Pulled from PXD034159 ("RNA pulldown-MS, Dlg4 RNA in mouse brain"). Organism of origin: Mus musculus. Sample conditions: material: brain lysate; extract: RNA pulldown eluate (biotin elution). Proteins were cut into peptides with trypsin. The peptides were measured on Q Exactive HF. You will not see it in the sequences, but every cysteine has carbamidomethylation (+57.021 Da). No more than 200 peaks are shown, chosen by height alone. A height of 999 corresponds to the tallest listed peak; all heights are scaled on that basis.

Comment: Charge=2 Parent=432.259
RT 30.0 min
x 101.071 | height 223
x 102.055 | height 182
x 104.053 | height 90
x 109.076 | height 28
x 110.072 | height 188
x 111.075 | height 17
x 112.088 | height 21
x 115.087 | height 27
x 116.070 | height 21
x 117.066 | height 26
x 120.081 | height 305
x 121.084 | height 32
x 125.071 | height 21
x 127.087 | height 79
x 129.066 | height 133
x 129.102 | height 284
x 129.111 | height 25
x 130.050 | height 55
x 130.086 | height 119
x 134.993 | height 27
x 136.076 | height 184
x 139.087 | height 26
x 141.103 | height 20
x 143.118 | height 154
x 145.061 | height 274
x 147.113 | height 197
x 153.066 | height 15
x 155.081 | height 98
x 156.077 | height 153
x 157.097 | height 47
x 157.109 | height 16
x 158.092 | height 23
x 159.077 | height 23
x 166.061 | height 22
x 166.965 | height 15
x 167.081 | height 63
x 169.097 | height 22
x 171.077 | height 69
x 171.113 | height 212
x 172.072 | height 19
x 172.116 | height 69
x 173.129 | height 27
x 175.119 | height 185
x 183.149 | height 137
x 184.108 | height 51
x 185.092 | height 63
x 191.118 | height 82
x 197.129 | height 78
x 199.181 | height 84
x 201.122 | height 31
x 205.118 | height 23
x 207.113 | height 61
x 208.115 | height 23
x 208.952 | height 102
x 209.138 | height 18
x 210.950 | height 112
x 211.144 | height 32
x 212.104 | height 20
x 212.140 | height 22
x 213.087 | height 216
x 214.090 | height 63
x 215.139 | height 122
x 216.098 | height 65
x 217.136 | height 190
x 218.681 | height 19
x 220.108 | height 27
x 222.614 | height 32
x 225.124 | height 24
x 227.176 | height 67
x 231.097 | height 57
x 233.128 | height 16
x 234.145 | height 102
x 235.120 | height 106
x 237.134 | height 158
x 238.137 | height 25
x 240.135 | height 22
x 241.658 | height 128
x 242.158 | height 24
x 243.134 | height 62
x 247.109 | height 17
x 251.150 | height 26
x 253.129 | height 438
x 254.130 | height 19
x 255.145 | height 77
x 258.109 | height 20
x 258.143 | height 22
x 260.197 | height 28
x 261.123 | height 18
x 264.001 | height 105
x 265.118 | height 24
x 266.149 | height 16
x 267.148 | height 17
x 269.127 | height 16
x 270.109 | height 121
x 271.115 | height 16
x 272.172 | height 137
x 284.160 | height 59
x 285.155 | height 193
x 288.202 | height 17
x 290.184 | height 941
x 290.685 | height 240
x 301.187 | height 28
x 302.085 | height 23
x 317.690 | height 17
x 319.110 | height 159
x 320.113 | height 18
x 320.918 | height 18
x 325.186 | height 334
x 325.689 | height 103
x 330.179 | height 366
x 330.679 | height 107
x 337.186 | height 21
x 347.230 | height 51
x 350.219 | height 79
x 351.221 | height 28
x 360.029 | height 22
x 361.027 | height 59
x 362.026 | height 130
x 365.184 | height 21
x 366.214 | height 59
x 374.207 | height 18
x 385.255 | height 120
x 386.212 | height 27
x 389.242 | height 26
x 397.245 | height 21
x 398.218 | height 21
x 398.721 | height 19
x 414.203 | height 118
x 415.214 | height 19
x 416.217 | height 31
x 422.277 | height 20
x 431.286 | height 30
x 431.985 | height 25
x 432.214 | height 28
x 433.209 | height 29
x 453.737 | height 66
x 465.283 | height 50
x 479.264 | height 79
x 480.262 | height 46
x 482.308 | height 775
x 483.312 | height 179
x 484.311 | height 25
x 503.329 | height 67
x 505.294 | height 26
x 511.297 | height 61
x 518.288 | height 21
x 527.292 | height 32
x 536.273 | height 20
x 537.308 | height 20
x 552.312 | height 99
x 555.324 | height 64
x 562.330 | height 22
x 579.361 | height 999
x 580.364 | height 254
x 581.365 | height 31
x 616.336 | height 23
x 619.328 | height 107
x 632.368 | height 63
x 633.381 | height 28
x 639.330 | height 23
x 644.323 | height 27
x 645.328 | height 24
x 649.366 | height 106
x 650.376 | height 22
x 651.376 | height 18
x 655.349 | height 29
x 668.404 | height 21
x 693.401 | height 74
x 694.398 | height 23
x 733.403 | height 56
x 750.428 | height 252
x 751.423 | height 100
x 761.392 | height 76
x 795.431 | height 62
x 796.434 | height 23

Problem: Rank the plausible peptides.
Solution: LGNPPLPR 0.99

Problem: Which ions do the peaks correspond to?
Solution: y1 175.119, y2 272.172, y3 385.255, y4 482.308, y4++ 241.658, y5 579.361, y5++ 290.184, y6 693.401, y7 750.428, b2 171.113, b3 285.155, b5 479.264, y1-H2O 157.109, y1-NH3 158.092, y2-NH3 255.145, y4-NH3 465.283, y5-NH3 562.330, y7-NH3 733.403, b3-H2O 267.148, b4-NH3 365.184, a2 143.118, imm R-NH3 112.088, b2 M+1 172.116, y4++ M+1 242.158, y5++ M+1 290.685, b5 M+1 480.262, y4 M+1 483.312, y4 M+2 484.311, y5 M+1 580.364, y5 M+2 581.365, y6 M+1 694.398
Apparently also in the isolation window: SGAPSVLPH/2 at m/z 432.73, with b2 145.061, y1 156.077, b3 216.098, y2 253.129, y3 366.214, y5 552.312, y6 649.366